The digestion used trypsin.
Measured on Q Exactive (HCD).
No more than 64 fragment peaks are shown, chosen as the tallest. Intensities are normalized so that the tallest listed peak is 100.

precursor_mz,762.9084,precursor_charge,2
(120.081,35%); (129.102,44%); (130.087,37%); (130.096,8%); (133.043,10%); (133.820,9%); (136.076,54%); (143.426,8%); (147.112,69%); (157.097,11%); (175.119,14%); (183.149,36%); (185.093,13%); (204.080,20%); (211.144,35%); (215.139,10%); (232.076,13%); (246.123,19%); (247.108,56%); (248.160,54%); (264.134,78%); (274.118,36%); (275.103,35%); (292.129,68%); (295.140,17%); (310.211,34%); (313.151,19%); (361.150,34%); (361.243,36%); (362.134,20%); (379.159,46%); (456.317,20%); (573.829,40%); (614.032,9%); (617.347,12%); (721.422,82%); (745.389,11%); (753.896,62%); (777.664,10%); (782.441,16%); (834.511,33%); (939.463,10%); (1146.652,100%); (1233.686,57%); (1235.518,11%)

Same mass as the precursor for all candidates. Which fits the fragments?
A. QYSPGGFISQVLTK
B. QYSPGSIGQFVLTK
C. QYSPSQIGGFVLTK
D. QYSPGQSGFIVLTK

C, i.e. QYSPSQIGGFVLTK. Ion types: b and y; matched: 9 for A, 9 for B, 11 for C and 9 for D.

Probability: 0.99
Annotated peaks:
F immonium	120.08
y1-18	129.10
y1-17	130.09
Y immonium	136.08
y1	147.11
internal SP-28	157.10
internal SP	185.09
internal LT	215.14
y2	248.16
a2	264.13
b2-18	274.12
b2-17	275.10
b2	292.13
internal PSQ-18	295.14
internal PSQ	313.15
b3-18	361.15
y3	361.24
b3-17	362.13
b3	379.16
y11^2	573.83
y12^2	617.35
y7	721.42
precursor-18^2	753.90
y8	834.51
y11	1146.65
y12	1233.69